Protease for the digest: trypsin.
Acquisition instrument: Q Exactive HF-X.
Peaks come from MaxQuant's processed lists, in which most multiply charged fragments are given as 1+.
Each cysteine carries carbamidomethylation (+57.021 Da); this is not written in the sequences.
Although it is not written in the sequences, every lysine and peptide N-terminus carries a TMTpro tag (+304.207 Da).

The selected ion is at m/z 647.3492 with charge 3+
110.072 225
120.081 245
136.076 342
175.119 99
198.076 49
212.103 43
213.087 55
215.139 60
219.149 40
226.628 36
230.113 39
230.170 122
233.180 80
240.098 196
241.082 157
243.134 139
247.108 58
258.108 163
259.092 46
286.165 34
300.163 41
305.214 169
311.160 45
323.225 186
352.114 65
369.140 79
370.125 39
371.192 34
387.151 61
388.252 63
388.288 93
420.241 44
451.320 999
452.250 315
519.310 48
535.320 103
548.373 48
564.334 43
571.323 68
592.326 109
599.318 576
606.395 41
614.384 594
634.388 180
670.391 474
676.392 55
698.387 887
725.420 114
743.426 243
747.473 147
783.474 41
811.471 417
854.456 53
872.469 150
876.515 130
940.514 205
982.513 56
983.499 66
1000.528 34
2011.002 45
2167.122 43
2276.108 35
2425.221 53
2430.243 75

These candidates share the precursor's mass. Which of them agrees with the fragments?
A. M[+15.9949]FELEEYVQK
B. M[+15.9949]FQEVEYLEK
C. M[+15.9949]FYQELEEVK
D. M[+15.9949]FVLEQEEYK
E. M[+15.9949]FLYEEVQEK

Pick D, M[+15.9949]FVLEQEEYK. Ion matches (b and y): 3 for A, 3 for B, 3 for C, 10 for D and 3 for E.

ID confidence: 99%
Ion assignments: imm(F) (120.081), imm(Y) (136.076), internal LE-CO (215.139), internal EQ-CO (230.113), internal EQ-H2O (240.098), internal EE-H2O (241.082), internal LE (243.134), internal EQ (258.108), internal EE (259.092), tag ion (305.214), internal EQE-H2O (369.140), internal LEQ (371.192), internal EQE (387.151), y1 (451.320), b1 (452.250), b2-CH4SO (535.320), a2 (571.323), b2 (599.318), y2 (614.384), b3-CH4SO (634.388), a3 (670.391), b3 (698.387), y3-H2O (725.420), y3 (743.426), b4-CH4SO (747.473), a4 (783.474), b4 (811.471), y4-H2O (854.456), y4 (872.469), b5-CH4SO (876.515), b5 (940.514), y5-H2O (982.513), y5-NH3 (983.499), y5 (1000.528)